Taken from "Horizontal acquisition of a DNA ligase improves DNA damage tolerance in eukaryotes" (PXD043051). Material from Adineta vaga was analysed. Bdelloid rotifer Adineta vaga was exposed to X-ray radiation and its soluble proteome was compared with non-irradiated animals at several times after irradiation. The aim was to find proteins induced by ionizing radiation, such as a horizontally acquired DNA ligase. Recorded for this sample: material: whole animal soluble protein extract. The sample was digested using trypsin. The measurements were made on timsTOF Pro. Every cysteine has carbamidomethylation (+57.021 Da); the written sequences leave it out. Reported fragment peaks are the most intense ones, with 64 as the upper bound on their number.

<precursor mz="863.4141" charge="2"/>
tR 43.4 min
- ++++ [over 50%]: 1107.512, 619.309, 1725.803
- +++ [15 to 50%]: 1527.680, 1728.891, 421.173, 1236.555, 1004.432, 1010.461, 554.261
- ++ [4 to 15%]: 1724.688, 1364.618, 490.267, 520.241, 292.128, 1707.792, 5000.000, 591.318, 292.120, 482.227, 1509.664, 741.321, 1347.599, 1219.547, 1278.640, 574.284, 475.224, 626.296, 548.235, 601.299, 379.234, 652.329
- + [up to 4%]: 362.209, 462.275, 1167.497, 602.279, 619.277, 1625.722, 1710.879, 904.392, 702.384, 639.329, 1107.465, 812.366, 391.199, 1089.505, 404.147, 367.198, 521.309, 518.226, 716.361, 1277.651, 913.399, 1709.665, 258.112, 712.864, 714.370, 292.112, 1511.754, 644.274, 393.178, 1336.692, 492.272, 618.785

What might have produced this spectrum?
1. VVYQEPPTCGIDYGK [0.99]

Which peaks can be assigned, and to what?
y10 at 1107.512; b5 at 619.309; y13 at 1527.680; internal YQE at 421.173; y11 at 1236.555; y9 at 1010.461; y10++ at 554.261; y12 at 1364.618; b4 at 490.267; internal VYQE at 520.241; internal YQ at 292.128; a5 at 591.318; y4 at 482.227; y13-H2O at 1509.664; y12-NH3 at 1347.599; internal PPTCGI at 626.296; b5-H2O at 601.299; y6 at 652.329; b3 at 362.209; b5-NH3 at 602.279; y7 at 812.366; internal VYQ at 391.199; y10-H2O at 1089.505; y3 at 367.198; internal YQEP at 518.226; b6 at 716.361; y8 at 913.399; internal PTCGID at 644.274; y11++ at 618.785